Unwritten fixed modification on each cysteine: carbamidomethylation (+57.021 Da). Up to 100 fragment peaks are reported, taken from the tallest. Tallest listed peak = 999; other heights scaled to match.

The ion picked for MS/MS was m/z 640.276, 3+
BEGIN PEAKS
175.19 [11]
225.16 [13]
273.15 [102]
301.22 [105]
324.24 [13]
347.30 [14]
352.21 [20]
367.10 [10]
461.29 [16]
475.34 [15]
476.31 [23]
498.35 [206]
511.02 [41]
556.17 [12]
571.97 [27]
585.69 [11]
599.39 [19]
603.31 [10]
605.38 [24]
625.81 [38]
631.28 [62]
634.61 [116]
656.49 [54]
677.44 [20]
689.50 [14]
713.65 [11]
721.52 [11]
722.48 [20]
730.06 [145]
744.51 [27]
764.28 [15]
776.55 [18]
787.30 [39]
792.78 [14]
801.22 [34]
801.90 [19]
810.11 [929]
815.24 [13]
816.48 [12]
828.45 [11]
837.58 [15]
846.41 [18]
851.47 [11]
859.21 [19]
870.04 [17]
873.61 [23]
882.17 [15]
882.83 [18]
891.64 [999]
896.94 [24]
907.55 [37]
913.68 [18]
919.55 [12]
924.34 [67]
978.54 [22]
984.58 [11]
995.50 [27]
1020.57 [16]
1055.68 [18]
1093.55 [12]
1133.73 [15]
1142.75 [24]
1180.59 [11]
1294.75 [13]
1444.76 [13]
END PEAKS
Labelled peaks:
m/z 273.15: a_2
m/z 301.22: b_2
m/z 476.31: y_4
m/z 498.35: y_8 2+ or b_8 2+
m/z 605.38: y_5
m/z 634.61: precursor-H2O 3+
m/z 656.49: y_11 2+
m/z 730.06: y_12 2+
m/z 744.51: y_6-NH3
m/z 787.30: b_12 2+
m/z 810.11: y_13 2+
m/z 891.64: y_14 2+
First choice: HYCFNSDAYREETAR (prob. 0.99)
Calculated monoisotopic mass: 1917.8064 Da
Bond coverage: 7 of 14
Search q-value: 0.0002
Measured neutral mass: 1917.806 Da

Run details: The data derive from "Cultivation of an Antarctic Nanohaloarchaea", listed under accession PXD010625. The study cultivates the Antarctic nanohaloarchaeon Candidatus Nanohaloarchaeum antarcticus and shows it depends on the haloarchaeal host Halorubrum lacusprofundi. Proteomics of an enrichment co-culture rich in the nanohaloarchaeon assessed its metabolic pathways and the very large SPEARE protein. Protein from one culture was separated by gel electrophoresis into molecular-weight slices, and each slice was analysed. Conditions of this sample: run type: fraction series; organism: Candidatus Nanohaloarchaeum antarcticus with Halorubrum lacusprofundi (enrichment co-culture); material: cells (whole cell protein extract); extract: SDS-PAGE gel slice, in-gel trypsin digest; fraction: gel slice 95-175 kDa. The digesting enzyme was trypsin. Instrument used: Orbitrap Fusion Lumos. MS2 resolution: low (0.5 m/z tolerance).